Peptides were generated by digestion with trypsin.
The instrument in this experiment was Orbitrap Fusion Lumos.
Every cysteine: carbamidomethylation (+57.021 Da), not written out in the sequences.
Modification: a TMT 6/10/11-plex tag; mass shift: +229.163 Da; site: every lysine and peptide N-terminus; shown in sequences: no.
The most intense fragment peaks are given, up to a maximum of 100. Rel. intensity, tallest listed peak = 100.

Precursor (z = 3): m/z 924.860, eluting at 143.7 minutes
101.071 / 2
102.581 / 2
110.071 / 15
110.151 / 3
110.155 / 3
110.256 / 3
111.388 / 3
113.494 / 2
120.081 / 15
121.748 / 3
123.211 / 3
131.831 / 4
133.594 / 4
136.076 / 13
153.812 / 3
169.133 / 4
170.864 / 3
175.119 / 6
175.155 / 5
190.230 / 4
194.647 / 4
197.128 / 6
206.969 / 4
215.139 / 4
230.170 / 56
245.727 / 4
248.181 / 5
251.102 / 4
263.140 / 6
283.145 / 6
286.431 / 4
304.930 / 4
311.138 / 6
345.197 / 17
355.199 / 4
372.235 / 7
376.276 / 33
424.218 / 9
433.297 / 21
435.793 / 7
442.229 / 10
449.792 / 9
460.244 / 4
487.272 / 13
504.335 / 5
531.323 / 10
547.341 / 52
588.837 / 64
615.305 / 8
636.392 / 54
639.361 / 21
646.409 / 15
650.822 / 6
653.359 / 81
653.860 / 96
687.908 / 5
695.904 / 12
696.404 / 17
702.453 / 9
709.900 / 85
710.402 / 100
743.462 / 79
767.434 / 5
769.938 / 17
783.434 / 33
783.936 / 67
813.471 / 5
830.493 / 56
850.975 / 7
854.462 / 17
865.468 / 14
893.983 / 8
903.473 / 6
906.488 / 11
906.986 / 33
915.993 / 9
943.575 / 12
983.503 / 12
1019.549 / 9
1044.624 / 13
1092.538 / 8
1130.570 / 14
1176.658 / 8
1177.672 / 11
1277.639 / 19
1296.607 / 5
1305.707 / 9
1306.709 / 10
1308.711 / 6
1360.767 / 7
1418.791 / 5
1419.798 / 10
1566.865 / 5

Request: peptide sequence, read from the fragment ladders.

Precursor: m/z 924.860; charge: 3+; neutral mass: 2771.558 Da.

Stepping through the y ions from the C-terminus, beginning from water plus a proton (19.018):
y1 376.276: +357.258 = K(+229.16)
y2 433.297: +57.021 = G
y3 547.341: +114.044 = N
y4 646.409: +99.068 = V
y5 743.462: +97.053 = P
y6 830.493: +87.031 = S
y7 943.575: +113.082 = L/I
y8 1044.624: +101.049 = T
Difference between MH+ and the last y ion: 1727.94 = a gap of unknown composition

b ladder as read from the N-terminus, with a proton (1.007) as the base:
b1 345.197: +344.190 = D with the terminal +229.16
b2 702.453: +357.256 = K(+229.16)
b ion 1176.658: +474.205 = a gap of unknown composition
b ion 1305.707: +129.049 = E
b ion 1418.791: +113.084 = L/I

The complement of y 1044.624 lies 310.16 from b 1418.791: a gap of unknown composition

Result: DK[474.205 Da]EL[310.16 Da]TLSPVNGK, incomplete where a mass is shown. Read L as L or I.

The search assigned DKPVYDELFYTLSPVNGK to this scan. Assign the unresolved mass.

474.205 = PVYD (calculated 474.211)
310.16 = FY (calculated 310.132)
Peptide mass: 2771.535 Da (calculated).

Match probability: 0.90
Peak labels:
710.402	b8++ M+1
653.860	b7++ M+1
709.900	b8++
653.359	b7++
743.462	y5
588.837	b6++
830.493	y6
230.170	intact tag
547.341	y3
376.276	y1
783.434	b9++
433.297	y2
345.197	b1
646.409	y4
120.081	imm. F
136.076	imm. Y
1044.624	y8
943.575	y7
906.488	b11-H2O++
531.323	b5++
1306.709	b7 M+1
1305.707	b7
449.792	b4++
702.453	b2
1176.658	b6
372.235	y5++
197.128	PV internal
311.138	FY internal
263.140	VY internal
283.145	FY-CO internal
1418.791	b8
813.471	y6-NH3
215.139	TL internal
169.133	PV-CO internal